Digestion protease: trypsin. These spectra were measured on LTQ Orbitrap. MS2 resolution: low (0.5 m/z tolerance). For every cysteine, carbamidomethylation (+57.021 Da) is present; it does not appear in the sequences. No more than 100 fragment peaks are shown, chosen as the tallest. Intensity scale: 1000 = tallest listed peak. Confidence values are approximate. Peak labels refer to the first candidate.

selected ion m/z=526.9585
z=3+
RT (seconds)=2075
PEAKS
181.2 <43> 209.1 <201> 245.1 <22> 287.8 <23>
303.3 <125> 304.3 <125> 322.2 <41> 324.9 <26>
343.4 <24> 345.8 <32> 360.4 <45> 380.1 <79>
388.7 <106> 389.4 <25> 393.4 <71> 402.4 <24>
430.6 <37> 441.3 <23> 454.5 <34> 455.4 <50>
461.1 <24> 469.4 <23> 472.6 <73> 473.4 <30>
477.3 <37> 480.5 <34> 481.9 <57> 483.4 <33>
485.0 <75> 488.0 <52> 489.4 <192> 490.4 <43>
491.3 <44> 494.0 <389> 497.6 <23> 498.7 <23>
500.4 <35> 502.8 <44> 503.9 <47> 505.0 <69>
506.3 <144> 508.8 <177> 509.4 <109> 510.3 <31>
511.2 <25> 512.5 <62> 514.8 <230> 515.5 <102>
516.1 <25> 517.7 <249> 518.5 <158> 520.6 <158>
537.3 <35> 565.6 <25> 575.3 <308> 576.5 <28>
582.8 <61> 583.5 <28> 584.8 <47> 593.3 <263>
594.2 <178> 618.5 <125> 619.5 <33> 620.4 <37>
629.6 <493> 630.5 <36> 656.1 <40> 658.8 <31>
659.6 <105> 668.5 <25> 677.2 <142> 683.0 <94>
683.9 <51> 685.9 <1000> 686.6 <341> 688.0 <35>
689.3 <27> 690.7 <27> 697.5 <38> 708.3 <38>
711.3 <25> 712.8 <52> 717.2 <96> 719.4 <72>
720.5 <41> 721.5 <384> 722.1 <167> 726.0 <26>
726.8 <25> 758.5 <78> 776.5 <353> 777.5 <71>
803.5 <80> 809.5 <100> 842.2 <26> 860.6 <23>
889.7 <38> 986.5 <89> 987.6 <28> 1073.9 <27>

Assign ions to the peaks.
y_2: 303.3
y_4: 489.4
y_5: 618.5
y_6: 719.4
y_7: 776.5
y_7++: 388.7
y_9: 986.5
y_9++: 494.0
y_12++: 629.6
y_13++: 685.9
y_14++: 721.5
b_2: 209.1
b_3: 322.2
b_5: 506.3
b_6: 593.3
b_8: 803.5
b_9: 860.6
b_14++: 717.2
b_3-H2O: 304.3
b_6-H2O: 575.3
a_2: 181.2
y_4 isotope: 490.4
b_6-H2O isotope: 576.5
y_5 isotope: 619.5
y_6 isotope: 720.5
y_7 isotope: 777.5
y_9 isotope: 987.6

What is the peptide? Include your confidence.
{"HALALSPIGTEGERK": "99%"}

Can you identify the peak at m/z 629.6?
m/z 629.6: y_12++, the last 12 residues (ALSPIGTEGERK), charge 2+.

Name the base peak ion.
The peak at m/z 685.9 belongs to y_13++, i.e. the last 13 residues (LALSPIGTEGERK), charge 2+.

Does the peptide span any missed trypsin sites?
Number missed: 1, directly after R14.

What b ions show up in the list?
b2, b3, b5, b6, b8, b9 and b14.